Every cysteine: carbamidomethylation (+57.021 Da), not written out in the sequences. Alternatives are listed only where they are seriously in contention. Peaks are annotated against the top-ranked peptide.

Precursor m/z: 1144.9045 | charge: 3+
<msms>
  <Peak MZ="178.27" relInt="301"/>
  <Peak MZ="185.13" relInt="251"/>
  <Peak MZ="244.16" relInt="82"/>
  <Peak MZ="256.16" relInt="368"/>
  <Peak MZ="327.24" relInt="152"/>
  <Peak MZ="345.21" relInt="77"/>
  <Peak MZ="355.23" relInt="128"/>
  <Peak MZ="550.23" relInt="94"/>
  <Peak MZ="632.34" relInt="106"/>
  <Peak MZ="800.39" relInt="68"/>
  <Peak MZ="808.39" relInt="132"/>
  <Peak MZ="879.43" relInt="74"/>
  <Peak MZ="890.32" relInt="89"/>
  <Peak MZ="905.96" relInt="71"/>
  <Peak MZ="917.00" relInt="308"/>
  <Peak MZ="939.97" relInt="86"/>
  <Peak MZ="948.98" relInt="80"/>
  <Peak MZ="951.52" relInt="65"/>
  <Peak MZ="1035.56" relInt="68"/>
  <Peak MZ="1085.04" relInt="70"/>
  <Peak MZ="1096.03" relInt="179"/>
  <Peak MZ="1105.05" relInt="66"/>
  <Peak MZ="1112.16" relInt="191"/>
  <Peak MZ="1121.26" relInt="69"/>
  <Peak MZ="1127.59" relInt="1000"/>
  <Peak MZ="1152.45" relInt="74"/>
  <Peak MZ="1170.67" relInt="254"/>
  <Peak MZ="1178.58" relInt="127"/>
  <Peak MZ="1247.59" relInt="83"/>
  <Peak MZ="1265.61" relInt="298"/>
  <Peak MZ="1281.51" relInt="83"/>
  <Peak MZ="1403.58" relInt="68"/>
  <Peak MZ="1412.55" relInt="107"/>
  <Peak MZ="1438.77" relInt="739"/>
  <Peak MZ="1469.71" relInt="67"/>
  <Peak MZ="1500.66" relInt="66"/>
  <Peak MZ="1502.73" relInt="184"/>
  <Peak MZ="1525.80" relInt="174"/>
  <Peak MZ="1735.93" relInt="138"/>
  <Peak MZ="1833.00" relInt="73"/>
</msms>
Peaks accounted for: nothing assigned
Call: none found

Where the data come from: Species listed for the study: Saccharomyces cerevisiae and Homo sapiens. Experimental condition: extract: phosphopeptides (Fe(III)-IMAC enrichment). The mass spectrometer was Orbitrap Fusion Lumos.